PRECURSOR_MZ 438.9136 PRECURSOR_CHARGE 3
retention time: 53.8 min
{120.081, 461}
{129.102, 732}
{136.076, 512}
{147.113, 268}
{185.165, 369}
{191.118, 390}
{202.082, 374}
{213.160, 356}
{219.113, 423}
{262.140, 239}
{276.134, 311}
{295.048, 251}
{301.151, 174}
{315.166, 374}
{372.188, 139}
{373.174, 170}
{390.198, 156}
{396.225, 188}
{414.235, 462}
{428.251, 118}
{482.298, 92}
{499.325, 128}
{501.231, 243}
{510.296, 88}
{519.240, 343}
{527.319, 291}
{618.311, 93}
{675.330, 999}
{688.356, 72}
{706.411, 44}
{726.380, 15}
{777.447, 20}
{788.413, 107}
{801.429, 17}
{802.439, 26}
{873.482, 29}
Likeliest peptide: IVSNLLGVEQDK
How sure: 0.99
Modifications: none | Calculated mass: 1313.7191 Da | Explained intensity: 71% | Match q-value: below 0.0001 | From protein: Steroid hormone receptor ERR2 (Esrrb, Q61539) | Species: Mus musculus | Residues the ladder does not order: I1-V2, S3-N4
Interpreted peaks:
mz,ion
147.113,y1
262.140,y2
390.198,y3
519.240,y4
618.311,y5
675.330,y6
788.413,y7
213.160,b2
414.235,b4
527.319,b5
129.102,y1-18
372.188,y3-18
373.174,y3-17
501.231,y4-18
396.225,b4-18
510.296,b5-17
185.165,a2
499.325,a5
202.082,int SN
301.151,int VSN
315.166,int SNL
428.251,int SNLL

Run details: Species sampled: Mus musculus. Protease: trypsin. Spectra were acquired by HCD fragmentation; the instrument was Q Exactive HF-X.